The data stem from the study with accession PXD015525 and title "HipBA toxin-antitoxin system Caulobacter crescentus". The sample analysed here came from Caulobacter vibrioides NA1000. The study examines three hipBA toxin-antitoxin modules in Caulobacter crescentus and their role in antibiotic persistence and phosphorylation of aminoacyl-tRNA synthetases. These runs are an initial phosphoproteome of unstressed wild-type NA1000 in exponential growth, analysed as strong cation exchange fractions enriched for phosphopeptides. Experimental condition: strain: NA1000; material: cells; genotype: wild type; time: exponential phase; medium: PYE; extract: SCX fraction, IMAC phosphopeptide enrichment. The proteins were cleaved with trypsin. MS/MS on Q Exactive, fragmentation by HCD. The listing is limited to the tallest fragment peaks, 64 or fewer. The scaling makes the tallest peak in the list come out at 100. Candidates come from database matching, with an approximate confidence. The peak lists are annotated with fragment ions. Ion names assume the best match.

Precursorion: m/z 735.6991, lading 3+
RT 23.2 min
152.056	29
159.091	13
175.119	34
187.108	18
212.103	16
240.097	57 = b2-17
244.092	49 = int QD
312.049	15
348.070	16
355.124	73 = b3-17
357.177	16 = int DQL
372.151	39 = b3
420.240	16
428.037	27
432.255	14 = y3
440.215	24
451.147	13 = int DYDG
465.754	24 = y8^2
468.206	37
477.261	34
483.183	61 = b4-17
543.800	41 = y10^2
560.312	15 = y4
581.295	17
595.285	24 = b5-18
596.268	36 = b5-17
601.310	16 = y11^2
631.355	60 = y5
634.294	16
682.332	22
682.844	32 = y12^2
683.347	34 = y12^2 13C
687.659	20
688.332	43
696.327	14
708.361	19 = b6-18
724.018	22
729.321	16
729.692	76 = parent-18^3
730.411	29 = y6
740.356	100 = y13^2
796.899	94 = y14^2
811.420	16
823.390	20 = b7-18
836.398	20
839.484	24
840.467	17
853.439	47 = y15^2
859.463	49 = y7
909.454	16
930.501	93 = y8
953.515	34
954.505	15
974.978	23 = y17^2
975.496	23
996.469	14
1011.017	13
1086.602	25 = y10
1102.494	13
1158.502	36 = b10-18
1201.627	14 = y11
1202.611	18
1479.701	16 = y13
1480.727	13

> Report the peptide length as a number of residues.
It contains 19 residues.

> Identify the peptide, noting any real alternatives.
1) QQDQLIDYDGVAEVAQREK (very high, 99%)

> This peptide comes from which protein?
Serine hydroxymethyltransferase (glyA, Q9A8J6), residues 156 to 174.

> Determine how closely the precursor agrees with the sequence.
The calculated m/z is 735.6976, so the error is +2.1 ppm.

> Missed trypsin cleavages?
The enzyme failed to cut after R17, giving a count of 1.

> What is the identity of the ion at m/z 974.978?
Assignment for m/z 974.978: y17^2, i.e. the last 17 residues (DQLIDYDGVAEVAQREK), charge 2+.